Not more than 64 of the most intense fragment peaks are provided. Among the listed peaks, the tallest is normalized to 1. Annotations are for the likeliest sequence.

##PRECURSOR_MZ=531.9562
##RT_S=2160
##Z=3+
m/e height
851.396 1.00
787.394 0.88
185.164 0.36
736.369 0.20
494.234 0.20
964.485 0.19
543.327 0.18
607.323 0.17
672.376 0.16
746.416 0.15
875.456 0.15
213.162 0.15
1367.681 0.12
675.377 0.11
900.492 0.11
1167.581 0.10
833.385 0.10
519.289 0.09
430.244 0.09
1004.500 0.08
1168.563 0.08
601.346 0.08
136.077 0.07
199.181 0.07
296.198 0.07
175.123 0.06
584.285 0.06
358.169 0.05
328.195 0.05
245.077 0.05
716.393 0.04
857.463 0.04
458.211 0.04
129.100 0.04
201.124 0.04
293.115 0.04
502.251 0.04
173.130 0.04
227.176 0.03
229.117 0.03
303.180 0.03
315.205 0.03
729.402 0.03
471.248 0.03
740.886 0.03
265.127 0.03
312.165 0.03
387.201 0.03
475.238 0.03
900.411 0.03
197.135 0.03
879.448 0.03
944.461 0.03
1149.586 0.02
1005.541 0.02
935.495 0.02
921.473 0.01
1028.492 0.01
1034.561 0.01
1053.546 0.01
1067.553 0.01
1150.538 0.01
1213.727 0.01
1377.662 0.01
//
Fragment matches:
136.077 → Y immonium
199.181 → a2
227.176 → b2
296.198 → b3-H2O
315.205 → int(VSK)
519.289 → y4
584.285 → y10²⁺
675.377 → y6
740.886 → y13²⁺
746.416 → y7
875.456 → y8
1004.500 → y9
1150.538 → y10-NH3
1367.681 → y12
Sequences that fit:
- LISLYEEAGVSKER - confident
Mods: none
Monoisotopic mass: 1592.8410 Da
Intensity explained: 18%
Bonds covered: 8 of 13
Neutral mass: 1592.847 Da
Stretches of unproven order: S3-L4, G9-V10, S11-R14

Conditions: The origin of the sample is Cyprinus carpio. Mucus solubilized in urea/thiourea/CHAPS lysis buffer, sonicated; 1D SDS-PAGE, silver staining, in-gel trypsin digestion; nano-LC on a 25 cm PepMap C18 column, TripleTOF 5600+ with IDA library runs and SWATH quantification. Sample conditions: material: skin mucus; treatment: Ichthyophthirius multifiliis exposure by cohabitation; time: 1 day post-exposure; group: exposed 1 day. The protease used was trypsin. Measurements were performed with TripleTOF 5600 as the instrument.